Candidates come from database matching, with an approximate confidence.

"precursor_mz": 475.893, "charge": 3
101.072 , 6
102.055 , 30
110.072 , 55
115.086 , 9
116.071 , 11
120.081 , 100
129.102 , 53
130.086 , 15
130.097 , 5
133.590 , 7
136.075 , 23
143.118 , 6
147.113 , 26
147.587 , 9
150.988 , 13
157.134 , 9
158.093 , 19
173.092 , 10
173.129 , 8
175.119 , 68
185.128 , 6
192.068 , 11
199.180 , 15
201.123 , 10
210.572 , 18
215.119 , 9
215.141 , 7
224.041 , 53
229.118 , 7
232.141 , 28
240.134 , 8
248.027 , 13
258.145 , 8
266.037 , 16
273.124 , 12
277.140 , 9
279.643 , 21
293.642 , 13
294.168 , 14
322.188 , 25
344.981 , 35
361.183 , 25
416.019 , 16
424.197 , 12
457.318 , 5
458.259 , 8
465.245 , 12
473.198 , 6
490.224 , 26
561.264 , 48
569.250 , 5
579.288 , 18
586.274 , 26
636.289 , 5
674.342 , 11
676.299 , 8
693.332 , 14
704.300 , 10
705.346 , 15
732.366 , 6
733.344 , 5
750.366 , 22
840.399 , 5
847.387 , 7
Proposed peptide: TVAEM[Oxidation]IDAFADAR - 80%
Peak assignments:
* 102.055 = E immonium
* 120.081 = F immonium
* 158.093 = y1-NH3
* 173.129 = a2
* 175.119 = y1
* 201.123 = b2
* 361.183 = y3
* 569.250 = y10-NH3(2+)
* 579.288 = y5
* 847.387 = b8

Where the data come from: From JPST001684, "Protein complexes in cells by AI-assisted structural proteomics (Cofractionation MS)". The sample analysed here came from Bacillus subtilis subsp. subtilis str. 168. Sample details: strain: 168. Proteolytic enzyme: trypsin. For these measurements the instrument was Q Exactive.